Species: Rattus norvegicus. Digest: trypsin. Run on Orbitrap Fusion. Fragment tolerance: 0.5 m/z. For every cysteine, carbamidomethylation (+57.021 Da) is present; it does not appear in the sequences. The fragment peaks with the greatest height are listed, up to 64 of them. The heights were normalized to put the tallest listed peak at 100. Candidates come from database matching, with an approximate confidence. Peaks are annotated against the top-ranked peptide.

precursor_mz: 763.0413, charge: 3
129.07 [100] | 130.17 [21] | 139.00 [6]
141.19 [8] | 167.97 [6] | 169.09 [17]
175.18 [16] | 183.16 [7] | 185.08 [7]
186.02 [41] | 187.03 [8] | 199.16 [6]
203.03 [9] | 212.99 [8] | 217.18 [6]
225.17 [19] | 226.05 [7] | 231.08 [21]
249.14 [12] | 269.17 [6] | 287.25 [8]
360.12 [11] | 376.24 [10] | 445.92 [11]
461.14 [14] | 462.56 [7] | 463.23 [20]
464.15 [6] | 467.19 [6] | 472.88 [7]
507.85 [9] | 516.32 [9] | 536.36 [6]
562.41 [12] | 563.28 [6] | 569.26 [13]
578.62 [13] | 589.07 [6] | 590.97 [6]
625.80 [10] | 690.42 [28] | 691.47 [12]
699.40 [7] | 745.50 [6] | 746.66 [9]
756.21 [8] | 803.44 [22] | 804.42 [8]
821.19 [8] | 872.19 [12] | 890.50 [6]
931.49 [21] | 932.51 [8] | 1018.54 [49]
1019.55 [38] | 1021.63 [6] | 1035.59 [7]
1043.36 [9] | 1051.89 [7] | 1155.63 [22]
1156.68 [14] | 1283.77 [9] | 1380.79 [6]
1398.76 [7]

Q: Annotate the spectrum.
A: 175.18 y(1)+, 376.24 y(3)+, 463.23 y(4)+, 562.41 y(5)+, 690.42 y(6)+, 803.44 y(7)+, 931.49 y(8)+, 1018.54 y(9)+, 1155.63 y(10)+, 578.62 y(10)++, 1283.77 y(11)+, 699.40 y(12)++, 872.19 y(15)++, 186.02 b(2)+, 287.25 b(3)+, 890.50 b(8)+, 445.92 b(8)++, 569.26 y(10)-H2O++, 169.09 b(2)-NH3+, 269.17 b(3)-H2O+, 464.15 y(4)+ iso1, 563.28 y(5)+ iso1, 691.47 y(6)+ iso1, 804.42 y(7)+ iso1, 932.51 y(8)+ iso1, 1019.55 y(9)+ iso1, 1156.68 y(10)+ iso1

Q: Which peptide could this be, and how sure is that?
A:
- GKTEETMLNQHSQLQVSSNR (0.99)

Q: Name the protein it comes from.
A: Prickle planar cell polarity protein 2 (Prickle2, A0ABK0LLG8), residues 345 to 364.

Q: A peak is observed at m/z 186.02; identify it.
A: m/z 186.02 corresponds to b(2)+, i.e. the first 2 residues (GK), charge 1+.